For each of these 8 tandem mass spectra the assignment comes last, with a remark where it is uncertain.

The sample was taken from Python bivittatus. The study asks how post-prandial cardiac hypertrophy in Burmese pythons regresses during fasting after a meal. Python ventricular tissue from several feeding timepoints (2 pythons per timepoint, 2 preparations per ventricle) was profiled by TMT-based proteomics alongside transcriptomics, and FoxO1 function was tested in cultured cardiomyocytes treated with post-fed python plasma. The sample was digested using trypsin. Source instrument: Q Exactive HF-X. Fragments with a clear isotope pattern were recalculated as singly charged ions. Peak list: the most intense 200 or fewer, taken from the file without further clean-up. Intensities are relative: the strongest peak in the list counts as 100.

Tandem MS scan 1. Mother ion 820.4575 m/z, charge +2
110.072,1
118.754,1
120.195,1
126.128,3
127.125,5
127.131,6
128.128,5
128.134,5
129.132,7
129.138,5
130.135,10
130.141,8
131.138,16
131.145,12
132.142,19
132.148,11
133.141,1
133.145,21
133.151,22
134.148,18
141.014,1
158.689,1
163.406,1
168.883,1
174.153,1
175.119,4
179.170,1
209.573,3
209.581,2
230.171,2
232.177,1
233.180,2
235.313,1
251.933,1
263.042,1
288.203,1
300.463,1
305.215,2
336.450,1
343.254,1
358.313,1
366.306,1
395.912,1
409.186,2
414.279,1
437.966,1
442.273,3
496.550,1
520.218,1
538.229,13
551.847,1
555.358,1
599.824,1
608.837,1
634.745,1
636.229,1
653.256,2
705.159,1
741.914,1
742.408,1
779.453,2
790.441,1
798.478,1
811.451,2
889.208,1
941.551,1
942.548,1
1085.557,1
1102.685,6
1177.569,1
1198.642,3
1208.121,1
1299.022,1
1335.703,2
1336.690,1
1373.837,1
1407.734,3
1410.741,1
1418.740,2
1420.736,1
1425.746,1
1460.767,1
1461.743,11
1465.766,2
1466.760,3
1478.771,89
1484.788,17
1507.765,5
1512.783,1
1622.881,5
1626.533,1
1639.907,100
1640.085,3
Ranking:
1) (tmtpro)-HLK(tmtpro)DEM(diox)AR (prob. 40%)
Peak annotations:
- precursor, 1639.907
- tag reporter, 133.151
- tag reporter, 133.145
- tag reporter, 132.142
- tag reporter, 134.148
- tag reporter, 131.138
- y4, 538.229
- tag reporter, 131.145
- tag reporter, 132.148
- tag reporter, 130.135
- tag reporter, 130.141
- tag reporter, 129.132
- b4, 1102.685
- tag reporter, 127.131
- tag reporter, 129.138
- tag reporter, 128.128
- tag reporter, 128.134
- tag reporter, 127.125
- y1, 175.119
- tag reporter, 126.128
- y7, 1198.642
- b1, 442.273
- y3, 409.186
- precursor-H2O 2+, 811.451
- y5, 653.256
- cleaved tag, 305.215
- y6, 1085.557
- b2, 555.358
- a1, 414.279
- y7 2+, 599.824
- y4-H2O, 520.218
- tag reporter, 133.141
- b4 2+, 551.847
- imm H, 110.072
- y5-NH3, 636.229

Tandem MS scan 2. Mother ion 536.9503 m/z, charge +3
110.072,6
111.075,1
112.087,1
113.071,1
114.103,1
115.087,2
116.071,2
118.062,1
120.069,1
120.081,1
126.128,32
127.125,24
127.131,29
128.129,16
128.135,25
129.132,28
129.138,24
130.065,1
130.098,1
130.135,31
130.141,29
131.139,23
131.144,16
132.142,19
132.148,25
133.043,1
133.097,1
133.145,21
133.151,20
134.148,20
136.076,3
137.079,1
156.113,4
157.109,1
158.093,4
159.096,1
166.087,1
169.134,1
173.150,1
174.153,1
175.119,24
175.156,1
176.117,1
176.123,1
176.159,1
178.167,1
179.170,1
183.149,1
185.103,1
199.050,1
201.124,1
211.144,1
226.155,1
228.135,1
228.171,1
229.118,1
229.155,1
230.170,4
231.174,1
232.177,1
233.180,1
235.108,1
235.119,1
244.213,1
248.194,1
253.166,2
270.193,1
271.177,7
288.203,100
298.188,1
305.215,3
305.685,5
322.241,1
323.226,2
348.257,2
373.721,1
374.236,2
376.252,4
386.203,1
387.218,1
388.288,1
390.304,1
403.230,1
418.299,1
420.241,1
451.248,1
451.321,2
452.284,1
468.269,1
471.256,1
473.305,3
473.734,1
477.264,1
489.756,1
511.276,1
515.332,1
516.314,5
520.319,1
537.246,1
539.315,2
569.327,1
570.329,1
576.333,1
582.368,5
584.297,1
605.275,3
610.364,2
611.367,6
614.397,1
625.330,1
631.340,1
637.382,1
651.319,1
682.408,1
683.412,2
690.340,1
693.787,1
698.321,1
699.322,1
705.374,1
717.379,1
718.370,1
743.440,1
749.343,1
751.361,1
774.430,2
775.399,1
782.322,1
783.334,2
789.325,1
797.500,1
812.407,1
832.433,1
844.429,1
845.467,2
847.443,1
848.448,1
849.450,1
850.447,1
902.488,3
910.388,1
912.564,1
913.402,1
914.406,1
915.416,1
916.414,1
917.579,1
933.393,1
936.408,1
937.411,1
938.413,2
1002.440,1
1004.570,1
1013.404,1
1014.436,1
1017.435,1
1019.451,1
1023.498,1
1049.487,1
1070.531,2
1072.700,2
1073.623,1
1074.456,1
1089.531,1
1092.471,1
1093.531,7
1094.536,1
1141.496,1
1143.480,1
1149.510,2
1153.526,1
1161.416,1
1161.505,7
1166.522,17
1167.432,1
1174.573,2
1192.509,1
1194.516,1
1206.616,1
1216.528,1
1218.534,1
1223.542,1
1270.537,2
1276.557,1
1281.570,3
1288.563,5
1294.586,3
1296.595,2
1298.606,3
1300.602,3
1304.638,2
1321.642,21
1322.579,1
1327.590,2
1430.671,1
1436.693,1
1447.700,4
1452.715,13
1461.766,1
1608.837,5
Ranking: no confident match

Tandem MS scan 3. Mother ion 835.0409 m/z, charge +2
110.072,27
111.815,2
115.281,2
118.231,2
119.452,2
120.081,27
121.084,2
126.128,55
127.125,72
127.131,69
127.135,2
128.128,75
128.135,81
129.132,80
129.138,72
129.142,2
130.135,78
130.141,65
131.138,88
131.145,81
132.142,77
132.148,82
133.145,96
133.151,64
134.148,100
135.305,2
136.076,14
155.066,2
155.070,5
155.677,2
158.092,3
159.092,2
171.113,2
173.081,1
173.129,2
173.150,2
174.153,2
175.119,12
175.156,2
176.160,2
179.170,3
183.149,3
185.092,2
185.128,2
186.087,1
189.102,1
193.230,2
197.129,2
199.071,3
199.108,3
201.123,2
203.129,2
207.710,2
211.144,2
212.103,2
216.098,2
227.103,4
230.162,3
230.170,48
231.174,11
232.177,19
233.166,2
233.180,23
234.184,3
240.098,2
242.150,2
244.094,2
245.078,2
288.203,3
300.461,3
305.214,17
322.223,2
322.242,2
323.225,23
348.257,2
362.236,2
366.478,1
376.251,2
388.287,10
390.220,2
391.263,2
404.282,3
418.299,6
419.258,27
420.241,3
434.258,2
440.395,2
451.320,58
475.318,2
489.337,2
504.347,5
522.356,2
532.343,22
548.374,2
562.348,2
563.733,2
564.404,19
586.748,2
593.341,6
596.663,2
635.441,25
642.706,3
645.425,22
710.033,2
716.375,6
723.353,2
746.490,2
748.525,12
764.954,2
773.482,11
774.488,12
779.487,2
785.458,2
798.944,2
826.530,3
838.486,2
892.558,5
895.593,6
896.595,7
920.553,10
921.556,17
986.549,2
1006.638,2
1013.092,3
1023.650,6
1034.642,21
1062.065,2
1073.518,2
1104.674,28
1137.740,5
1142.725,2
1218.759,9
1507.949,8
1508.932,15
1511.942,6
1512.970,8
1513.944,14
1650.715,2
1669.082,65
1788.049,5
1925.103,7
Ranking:
1) (tmtpro)-NILQFIAIK(tmtpro) picked at isotope +1 (prob. 99%)
Theoretical neutral mass: 1667.0631 Da | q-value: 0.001
Peak annotations:
- tag reporter, 134.148
- tag reporter, 133.145
- tag reporter, 131.138
- tag reporter, 132.148
- tag reporter, 131.145
- tag reporter, 128.135
- tag reporter, 129.132
- tag reporter, 130.135
- tag reporter, 132.142
- tag reporter, 128.128
- tag reporter, 129.138
- tag reporter, 127.125
- tag reporter, 127.131
- tag reporter, 130.141
- tag reporter, 133.151
- y1, 451.320
- tag reporter, 126.128
- b7, 1104.674
- b1, 419.258
- imm F, 120.081
- y3, 635.441
- b3, 645.425
- b2, 532.343
- y2, 564.404
- b5 isotope, 921.556
- cleaved tag, 305.214
- y4, 748.525
- b4 isotope, 774.488
- b4, 773.482
- b5, 920.553
- y5 isotope, 896.595
- y5, 895.593
- y6, 1023.650
- a5, 892.558
- a2, 504.347
- tag reporter, 129.142
- imm F isotope, 121.084
- tag reporter, 127.135
- a1, 391.263

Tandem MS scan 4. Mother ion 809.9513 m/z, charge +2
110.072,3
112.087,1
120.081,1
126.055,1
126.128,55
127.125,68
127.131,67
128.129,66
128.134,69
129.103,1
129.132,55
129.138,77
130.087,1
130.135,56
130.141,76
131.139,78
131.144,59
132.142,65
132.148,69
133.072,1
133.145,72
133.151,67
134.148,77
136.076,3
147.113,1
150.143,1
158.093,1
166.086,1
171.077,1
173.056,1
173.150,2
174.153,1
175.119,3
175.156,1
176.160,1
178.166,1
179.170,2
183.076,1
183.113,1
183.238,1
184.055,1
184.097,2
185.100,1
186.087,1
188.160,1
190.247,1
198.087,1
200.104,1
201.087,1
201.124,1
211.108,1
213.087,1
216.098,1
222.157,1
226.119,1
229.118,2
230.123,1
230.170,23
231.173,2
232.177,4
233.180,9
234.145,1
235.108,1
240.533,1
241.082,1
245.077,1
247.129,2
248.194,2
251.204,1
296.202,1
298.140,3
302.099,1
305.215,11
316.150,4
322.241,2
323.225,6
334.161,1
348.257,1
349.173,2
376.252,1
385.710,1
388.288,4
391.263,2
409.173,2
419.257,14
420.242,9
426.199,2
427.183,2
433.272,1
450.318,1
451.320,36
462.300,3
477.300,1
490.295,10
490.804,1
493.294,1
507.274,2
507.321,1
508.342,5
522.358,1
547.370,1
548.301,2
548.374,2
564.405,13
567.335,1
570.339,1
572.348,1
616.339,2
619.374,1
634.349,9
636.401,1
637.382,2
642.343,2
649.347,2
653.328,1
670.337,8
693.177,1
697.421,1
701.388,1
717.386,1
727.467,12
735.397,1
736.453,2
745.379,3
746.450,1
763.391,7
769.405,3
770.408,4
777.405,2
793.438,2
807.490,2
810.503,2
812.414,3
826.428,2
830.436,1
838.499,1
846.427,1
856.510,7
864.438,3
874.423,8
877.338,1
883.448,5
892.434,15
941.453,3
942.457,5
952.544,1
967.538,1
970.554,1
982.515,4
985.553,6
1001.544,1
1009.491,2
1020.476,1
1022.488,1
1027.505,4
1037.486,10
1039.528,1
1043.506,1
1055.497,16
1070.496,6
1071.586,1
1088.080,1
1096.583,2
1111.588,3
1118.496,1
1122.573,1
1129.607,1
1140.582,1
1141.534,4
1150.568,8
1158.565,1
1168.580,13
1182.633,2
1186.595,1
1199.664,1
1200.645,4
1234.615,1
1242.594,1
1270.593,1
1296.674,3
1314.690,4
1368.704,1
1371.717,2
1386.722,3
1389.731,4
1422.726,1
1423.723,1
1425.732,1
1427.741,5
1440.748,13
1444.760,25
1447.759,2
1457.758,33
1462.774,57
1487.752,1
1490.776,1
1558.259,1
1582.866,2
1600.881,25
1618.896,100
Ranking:
1) (tmtpro)-DQTYAVQ(deam)GK(tmtpro) (prob. 90%)
Theoretical neutral mass: 1617.8859 Da | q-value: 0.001
Peak annotations:
- precursor, 1618.896
- tag reporter, 131.139
- tag reporter, 134.148
- tag reporter, 129.138
- tag reporter, 130.141
- tag reporter, 133.145
- tag reporter, 132.148
- tag reporter, 128.134
- tag reporter, 127.125
- tag reporter, 133.151
- tag reporter, 127.131
- tag reporter, 128.129
- tag reporter, 132.142
- tag reporter, 131.144
- tag reporter, 130.135
- tag reporter, 126.128
- tag reporter, 129.132
- y1, 451.320
- b8, 1168.580
- cleaved tag, 305.215
- b1, 420.242
- b8-H2O, 1150.568
- b5, 883.448
- y2, 508.342
- b6, 982.515
- b4, 812.414
- imm Y, 136.076
- y8-NH3, 1182.633
- y3, 637.382
- y5, 807.490
- b3, 649.347
- b2, 548.301
- y4, 736.453
- a8, 1140.582
- y6, 970.554
- y3-H2O, 619.374
- y8, 1199.664

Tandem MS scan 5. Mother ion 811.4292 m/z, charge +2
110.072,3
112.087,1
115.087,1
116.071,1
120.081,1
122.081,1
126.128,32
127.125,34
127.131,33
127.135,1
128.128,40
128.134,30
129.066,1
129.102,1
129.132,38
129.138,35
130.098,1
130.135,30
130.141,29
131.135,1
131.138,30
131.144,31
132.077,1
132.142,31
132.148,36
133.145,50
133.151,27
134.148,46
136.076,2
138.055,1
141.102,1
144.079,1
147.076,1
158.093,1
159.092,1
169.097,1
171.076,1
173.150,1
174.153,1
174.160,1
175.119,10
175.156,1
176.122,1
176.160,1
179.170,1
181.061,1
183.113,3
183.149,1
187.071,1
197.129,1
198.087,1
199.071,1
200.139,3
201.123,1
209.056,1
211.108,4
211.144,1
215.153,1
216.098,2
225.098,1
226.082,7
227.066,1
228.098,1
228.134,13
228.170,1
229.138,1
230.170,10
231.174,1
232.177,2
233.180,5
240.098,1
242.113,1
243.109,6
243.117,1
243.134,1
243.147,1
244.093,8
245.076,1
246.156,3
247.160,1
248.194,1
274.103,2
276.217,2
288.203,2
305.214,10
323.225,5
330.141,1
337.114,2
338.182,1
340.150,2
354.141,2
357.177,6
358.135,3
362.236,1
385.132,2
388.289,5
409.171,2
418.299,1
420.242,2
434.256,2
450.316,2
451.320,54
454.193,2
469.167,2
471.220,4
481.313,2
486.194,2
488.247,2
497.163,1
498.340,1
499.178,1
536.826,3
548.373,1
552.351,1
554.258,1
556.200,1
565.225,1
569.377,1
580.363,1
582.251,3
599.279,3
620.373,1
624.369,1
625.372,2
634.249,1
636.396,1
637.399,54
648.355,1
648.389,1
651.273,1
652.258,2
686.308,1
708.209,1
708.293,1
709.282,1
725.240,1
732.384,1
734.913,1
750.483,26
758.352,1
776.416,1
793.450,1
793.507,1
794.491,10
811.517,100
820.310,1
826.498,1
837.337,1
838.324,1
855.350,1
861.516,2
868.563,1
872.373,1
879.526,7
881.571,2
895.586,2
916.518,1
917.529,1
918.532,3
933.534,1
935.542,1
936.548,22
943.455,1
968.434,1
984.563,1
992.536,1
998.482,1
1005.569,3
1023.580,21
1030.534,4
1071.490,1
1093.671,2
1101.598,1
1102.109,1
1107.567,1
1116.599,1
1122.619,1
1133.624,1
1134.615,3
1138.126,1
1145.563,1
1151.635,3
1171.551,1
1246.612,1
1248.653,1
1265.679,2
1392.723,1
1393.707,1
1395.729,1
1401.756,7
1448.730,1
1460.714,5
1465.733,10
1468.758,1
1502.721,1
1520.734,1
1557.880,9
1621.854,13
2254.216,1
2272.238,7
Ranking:
1) LNENQSGELWK(tmtpro) (prob. 99%)
Theoretical neutral mass: 1620.8432 Da | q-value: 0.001
Peak annotations:
- y1, 451.320
- y2, 637.399
- tag reporter, 133.145
- tag reporter, 134.148
- tag reporter, 128.128
- tag reporter, 129.132
- tag reporter, 132.148
- tag reporter, 129.138
- tag reporter, 127.125
- tag reporter, 127.131
- tag reporter, 126.128
- tag reporter, 131.144
- tag reporter, 132.142
- tag reporter, 128.134
- tag reporter, 130.135
- tag reporter, 131.138
- tag reporter, 130.141
- tag reporter, 133.151
- y3, 750.483
- y5, 936.548
- y6, 1023.580
- b2, 228.134
- precursor, 1621.854
- cleaved tag, 305.214
- NE internal, 244.093
- NE-H2O internal, 226.082
- y4, 879.526
- b3, 357.177
- NQ internal, 243.109
- b4, 471.220
- b2-NH3, 211.108
- y7, 1151.635
- y6-H2O, 1005.569
- NEN internal, 358.135
- b5, 599.279
- y7-NH3, 1134.615
- b5-NH3, 582.251
- y5-H2O, 918.532
- a2, 200.139
- y4-H2O, 861.516
- QS internal, 216.098
- b4-NH3, 454.193
- SGE internal, 274.103
- y8, 1265.679
- b3-NH3, 340.150
- NENQ internal, 486.194
- QS-H2O internal, 198.087
- imm W, 159.092
- b8-NH3, 855.350
- NQS internal, 330.141
- GE internal, 187.071
- y2-NH3, 620.373
- EL internal, 243.134
- y7-H2O, 1133.624
- tag reporter, 127.135
- b2 isotope, 229.138
- b8, 872.373
- b9-NH3, 968.434
- y8-NH3, 1248.653
- b6, 686.308
- tag reporter, 131.135

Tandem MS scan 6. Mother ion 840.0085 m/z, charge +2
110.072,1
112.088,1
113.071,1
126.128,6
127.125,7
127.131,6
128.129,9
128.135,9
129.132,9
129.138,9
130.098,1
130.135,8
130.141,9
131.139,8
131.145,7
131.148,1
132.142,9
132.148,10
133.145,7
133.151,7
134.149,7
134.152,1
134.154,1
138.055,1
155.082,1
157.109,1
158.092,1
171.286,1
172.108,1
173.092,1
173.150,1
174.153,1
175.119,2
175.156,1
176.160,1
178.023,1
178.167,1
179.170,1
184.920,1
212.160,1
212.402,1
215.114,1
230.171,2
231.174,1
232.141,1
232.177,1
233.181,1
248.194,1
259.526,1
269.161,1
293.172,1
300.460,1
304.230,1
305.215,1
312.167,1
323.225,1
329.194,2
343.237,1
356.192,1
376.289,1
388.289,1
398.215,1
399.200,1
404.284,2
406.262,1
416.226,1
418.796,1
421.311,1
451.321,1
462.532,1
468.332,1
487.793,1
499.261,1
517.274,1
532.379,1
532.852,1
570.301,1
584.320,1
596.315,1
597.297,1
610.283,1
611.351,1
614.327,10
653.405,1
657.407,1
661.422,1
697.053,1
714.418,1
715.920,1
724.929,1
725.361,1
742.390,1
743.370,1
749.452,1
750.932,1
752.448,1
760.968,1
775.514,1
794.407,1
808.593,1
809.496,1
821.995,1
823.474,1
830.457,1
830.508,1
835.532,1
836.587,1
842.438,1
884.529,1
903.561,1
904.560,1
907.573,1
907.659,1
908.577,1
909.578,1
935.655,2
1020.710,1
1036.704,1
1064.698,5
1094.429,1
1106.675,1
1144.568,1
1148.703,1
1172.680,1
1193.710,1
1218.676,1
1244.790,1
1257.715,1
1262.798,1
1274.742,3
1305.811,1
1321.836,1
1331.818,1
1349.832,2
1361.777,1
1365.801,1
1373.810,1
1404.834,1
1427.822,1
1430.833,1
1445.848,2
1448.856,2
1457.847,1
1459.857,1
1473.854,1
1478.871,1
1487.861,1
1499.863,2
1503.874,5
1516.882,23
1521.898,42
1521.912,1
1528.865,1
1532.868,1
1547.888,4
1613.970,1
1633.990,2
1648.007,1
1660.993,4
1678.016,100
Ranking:
1) (tmtpro)-VK(tmtpro)VEPTSPGR picked at isotope +1 (prob. 99%)
Theoretical neutral mass: 1677.0070 Da | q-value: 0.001
Peak annotations:
- precursor, 1678.016
- y6, 614.327
- tag reporter, 132.148
- tag reporter, 129.132
- tag reporter, 128.135
- tag reporter, 128.129
- tag reporter, 132.142
- tag reporter, 130.141
- tag reporter, 129.138
- tag reporter, 130.135
- tag reporter, 131.139
- tag reporter, 127.125
- tag reporter, 133.145
- tag reporter, 131.145
- tag reporter, 133.151
- tag reporter, 134.149
- tag reporter, 127.131
- tag reporter, 126.128
- b4, 1064.698
- y9, 1274.742
- y3, 329.194
- b1, 404.284
- y1, 175.119
- b7, 1349.832
- b3, 935.655
- b2, 836.587
- cleaved tag, 305.215
- precursor-H2O 2+, 830.508
- y7, 743.370
- y8, 842.438
- y3-NH3, 312.167
- b6, 1262.798
- y4, 416.226
- a1, 376.289
- b7-H2O, 1331.818
- a4, 1036.704
- y6-NH3, 597.297
- imm R-NH3, 112.088
- a3, 907.659
- y1-H2O, 157.109
- y6-H2O, 596.315
- a7, 1321.836
- a2, 808.593
- y4-NH3, 399.200
- y2, 232.141
- y7-H2O, 725.361
- y4-H2O, 398.215
- y9-NH3, 1257.715
- tag reporter, 134.154
- b6-H2O, 1244.790
- tag reporter, 131.148
- y1-NH3, 158.092
- y5, 517.274
- y5-H2O, 499.261
- y2-NH3, 215.114
- tag reporter, 134.152

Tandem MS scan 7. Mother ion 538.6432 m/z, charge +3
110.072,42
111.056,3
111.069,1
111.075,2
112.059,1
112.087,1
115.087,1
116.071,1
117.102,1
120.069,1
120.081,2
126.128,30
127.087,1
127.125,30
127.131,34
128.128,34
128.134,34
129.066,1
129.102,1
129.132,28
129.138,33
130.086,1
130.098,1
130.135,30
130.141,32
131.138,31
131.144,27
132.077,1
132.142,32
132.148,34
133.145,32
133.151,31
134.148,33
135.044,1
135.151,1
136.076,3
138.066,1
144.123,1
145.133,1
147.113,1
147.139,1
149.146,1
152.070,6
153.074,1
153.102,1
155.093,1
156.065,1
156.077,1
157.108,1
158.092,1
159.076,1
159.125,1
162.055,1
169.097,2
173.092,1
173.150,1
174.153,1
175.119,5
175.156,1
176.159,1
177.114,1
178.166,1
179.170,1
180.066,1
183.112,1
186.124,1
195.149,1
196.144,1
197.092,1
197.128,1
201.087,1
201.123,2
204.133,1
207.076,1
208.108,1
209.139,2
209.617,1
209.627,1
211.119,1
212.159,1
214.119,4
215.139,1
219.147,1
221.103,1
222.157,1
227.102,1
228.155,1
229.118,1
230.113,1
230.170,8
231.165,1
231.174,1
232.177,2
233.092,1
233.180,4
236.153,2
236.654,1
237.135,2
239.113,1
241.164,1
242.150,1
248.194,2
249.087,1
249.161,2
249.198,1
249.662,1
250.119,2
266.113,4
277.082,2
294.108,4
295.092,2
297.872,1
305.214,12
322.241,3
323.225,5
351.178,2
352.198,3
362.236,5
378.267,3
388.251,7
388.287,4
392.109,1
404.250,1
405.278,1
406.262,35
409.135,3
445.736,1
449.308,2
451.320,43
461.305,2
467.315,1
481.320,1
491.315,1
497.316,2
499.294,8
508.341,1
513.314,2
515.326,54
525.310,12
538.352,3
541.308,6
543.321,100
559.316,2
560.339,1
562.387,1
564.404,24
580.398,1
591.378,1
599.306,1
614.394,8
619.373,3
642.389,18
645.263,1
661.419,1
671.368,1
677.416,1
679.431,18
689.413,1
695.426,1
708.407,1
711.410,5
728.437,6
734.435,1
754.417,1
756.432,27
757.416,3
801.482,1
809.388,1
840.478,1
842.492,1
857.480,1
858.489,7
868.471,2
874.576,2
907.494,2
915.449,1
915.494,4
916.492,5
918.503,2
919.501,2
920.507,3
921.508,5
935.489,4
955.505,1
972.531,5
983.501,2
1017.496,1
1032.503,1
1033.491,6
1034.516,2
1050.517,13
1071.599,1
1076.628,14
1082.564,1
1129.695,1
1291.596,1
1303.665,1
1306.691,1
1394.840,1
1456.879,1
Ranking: no reliable match

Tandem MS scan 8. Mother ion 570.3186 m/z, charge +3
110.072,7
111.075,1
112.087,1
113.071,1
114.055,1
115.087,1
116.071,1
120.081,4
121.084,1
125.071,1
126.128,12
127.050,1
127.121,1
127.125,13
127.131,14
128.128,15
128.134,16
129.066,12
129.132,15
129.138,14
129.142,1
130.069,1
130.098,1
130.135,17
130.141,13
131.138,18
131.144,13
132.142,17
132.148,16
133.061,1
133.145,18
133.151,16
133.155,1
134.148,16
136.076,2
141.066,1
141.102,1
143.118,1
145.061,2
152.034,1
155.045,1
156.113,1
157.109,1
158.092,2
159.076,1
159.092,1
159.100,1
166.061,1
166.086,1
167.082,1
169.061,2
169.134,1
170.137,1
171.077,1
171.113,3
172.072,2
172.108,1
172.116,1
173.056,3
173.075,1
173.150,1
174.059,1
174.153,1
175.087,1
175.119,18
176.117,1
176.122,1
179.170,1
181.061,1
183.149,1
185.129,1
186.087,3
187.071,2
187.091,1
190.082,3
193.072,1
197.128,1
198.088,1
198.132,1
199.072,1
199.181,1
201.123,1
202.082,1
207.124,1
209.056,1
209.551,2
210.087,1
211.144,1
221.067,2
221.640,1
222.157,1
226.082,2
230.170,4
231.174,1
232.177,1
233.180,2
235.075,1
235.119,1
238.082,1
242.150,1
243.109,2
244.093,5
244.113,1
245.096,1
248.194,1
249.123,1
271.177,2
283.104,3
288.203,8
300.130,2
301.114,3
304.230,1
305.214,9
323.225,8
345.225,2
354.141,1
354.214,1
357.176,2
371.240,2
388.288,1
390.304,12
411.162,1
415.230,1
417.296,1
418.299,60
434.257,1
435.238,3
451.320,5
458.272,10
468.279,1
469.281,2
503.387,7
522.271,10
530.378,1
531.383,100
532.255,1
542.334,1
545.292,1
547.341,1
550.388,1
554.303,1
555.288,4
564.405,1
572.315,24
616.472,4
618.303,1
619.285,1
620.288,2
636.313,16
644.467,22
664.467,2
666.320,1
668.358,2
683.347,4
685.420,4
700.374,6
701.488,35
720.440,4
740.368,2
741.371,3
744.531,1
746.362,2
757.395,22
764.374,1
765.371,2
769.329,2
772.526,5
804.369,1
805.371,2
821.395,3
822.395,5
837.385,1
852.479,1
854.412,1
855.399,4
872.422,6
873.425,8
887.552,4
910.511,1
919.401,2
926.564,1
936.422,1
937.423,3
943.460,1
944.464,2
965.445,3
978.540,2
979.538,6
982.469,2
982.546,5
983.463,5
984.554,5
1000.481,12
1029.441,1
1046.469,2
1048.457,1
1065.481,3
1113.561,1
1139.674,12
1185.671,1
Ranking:
1) (tmtpro)-LLIGADGQNSM(ox)IR picked at isotope +1 (prob. 99%)
Theoretical neutral mass: 1706.9310 Da | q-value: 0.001
Peak annotations:
- b2, 531.383
- b1, 418.299
- b4, 701.488
- y5-CH4SO, 572.315
- b3, 644.467
- y7-CH4SO, 757.395
- y1, 175.119
- tag reporter, 131.138
- tag reporter, 133.145
- tag reporter, 132.142
- tag reporter, 130.135
- tag reporter, 134.148
- y5, 636.313
- tag reporter, 128.134
- tag reporter, 132.148
- tag reporter, 133.151
- tag reporter, 129.132
- tag reporter, 128.128
- tag reporter, 129.138
- tag reporter, 127.131
- tag reporter, 130.141
- tag reporter, 131.144
- tag reporter, 127.125
- tag reporter, 126.128
- a1, 390.304
- y10-CH4SO, 1000.481
- GA internal, 129.066
- y4, 522.271
- y4-CH4SO, 458.272
- cleaved tag, 305.214
- y8-CH4SO isotope, 873.425
- y2, 288.203
- a2, 503.387
- y8-CH4SO, 872.422
- y6-CH4SO, 700.374
- b5, 772.526
- GAD internal, 244.093
- y7 isotope, 822.395
- b6, 887.552
- a3, 616.472
- y8 isotope, 937.423
- y7, 821.395
- GQ internal, 186.087
- y3, 435.238
- IG internal, 171.113
- DG internal, 173.056
- DGQ internal, 301.114
- y1-NH3, 158.092
- GQN internal, 300.130
- y2-NH3, 271.177
- AD internal, 187.071
- QN internal, 243.109
- y3-CH4SO, 371.240
- y5-NH3 isotope, 620.288
- y7-NH3 isotope, 805.371
- DG-CO internal, 145.061
- IGAD internal, 357.176
- y6 isotope, 765.371
- y10-H2O, 1046.469
- y6-H2O, 746.362
- y9-CH4SO isotope, 944.464
- y8-NH3, 919.401
- y8, 936.422
- y6, 764.374
- GAD internal isotope, 245.096
- y1 isotope, 176.122
- y5-NH3, 619.285
- a5, 744.531
- y7-NH3, 804.369
- imm R-NH3, 112.087
- y9-CH4SO, 943.460
- y1-H2O, 157.109
- NS internal, 202.082
- IGA internal, 242.150
- AD-CO internal, 159.076
- y5-H2O, 618.303
- y11-CH4SO, 1113.561
- IG-CO internal, 143.118
- tag reporter, 127.121
- b7-H2O, 926.564
- SM(ox) internal, 235.075
- tag reporter, 133.155
- IG internal isotope, 172.116
- GQ internal isotope, 187.091
- tag reporter, 129.142
- DG internal isotope, 174.059
- QN internal isotope, 244.113